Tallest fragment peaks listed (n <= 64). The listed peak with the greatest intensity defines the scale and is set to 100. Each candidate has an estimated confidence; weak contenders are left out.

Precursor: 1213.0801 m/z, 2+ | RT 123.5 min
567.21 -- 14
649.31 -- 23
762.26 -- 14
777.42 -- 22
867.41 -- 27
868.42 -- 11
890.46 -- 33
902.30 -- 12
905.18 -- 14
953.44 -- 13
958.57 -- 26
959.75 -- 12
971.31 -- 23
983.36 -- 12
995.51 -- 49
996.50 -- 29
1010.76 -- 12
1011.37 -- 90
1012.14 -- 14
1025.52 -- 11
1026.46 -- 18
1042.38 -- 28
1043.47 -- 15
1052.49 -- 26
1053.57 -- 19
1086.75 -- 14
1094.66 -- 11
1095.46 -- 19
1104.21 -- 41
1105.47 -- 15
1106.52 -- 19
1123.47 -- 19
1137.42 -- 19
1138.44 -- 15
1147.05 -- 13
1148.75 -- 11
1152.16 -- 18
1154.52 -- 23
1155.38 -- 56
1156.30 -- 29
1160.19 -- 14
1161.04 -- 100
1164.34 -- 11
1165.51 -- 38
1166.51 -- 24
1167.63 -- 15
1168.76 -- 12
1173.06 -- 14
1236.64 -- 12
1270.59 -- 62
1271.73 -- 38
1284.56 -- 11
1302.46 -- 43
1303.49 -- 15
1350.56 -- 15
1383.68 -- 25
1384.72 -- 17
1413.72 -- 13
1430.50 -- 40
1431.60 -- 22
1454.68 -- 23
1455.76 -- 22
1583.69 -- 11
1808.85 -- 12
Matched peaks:
867.41,y7
995.51,y8 +K
1123.47,y9 +Q
1270.59,y10 +F
1383.68,y11 +L
1454.68,y12 +A
1583.69,y13 +E
1808.85,y16 +GPA
905.18,y16^2
1011.37,y18^2 +PD
971.31,b10
1042.38,b11 +A
1155.38,b12 +L
1302.46,b13 +F
1430.50,b14 +Q
983.36,b18^2
1104.21,b20^2 +QL
1106.52,y9-NH3
1137.42,b12-H2O
868.42,y7 M+1
996.50,y8 M+1
1043.47,b11 M+1
1138.44,b12-H2O M+1
1156.30,b12 M+1
1271.73,y10 M+1
1303.49,b13 M+1
1384.72,y11 M+1
1431.60,b14 M+1
1455.76,y12 M+1
ID: DSSDPDGPAEALFQKPYFQLLS [high, 99%]
Error: -1.2 ppm
Bonds covered: 11 of 21
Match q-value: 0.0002
From protein: Spermidine synthase (SPBC12C2.07c, Q09741)
Protein's organism: Schizosaccharomyces pombe
Observed mass: 2424.146 Da
Order taken from the database: D1-D4, P5-D6, G7-A9, P16-F18, Q19-L20, L21-S22

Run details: Sampled organism(s): Schizosaccharomyces pombe OY26. The study compares proteases alternative to trypsin (elastase, AspN, GluC, chymotrypsin, proteinase K), alone or in sequential digestion with trypsin, for protein identification and sequence coverage in fission yeast whole cell lysates. The runs deposited here are replicate digests of one lysate with AspN or GluC. Enzyme: Asp-N. Measured on LTQ Orbitrap Elite (CID). The fragment scans are low resolution (about ±0.5 m/z).